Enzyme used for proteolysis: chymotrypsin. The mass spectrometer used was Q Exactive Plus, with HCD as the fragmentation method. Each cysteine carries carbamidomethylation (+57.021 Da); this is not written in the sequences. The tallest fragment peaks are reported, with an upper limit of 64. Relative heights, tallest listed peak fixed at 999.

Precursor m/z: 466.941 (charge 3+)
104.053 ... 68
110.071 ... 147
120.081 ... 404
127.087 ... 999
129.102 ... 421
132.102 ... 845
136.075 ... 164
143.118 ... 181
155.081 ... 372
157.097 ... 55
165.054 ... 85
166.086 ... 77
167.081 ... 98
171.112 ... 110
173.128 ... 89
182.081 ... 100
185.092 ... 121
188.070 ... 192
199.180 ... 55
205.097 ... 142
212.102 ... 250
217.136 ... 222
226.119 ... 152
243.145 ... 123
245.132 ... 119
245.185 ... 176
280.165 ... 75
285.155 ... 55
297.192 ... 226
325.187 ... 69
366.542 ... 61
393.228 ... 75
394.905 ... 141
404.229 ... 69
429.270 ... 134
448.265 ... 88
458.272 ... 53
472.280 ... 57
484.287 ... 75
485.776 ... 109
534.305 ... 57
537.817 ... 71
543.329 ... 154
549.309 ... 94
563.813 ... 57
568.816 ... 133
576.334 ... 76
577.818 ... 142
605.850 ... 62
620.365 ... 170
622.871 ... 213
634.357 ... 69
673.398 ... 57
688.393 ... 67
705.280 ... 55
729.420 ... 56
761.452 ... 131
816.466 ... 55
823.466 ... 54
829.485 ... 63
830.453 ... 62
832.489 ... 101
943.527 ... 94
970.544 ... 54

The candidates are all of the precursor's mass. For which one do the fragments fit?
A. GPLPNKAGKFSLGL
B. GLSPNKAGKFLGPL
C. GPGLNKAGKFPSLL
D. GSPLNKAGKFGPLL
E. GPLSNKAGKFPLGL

Option C. For the b and y ions, the match counts are 6 for A, 3 for B, 16 for C, 4 for D and 6 for E.

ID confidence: 99%
Peaks accounted for: 127.087 a2 | 132.102 y1 | 120.081 Imm-F | 155.081 b2 | 212.102 b3 | 297.192 a4 | 622.871 y12++ | 143.118 int(GL-CO) | 245.185 y2 | 577.818 b12++ | 429.270 y4 | 568.816 b12-H2O++ | 761.452 y7 | 243.145 int(NK) | 185.092 int(PS) | 171.112 int(GL) | 485.776 b10++ | 832.489 y8 | 167.081 int(PS-H2O) | 549.309 b6-H2O | 576.334 y5 | 537.817 y10++ | 634.357 b13++ | 325.187 b4 | 404.229 int(AGKF) | 534.305 b11++ | 472.280 y9-NH3++ | 157.097 int(PS-CO) | 285.155 int(GLN) | 970.544 b10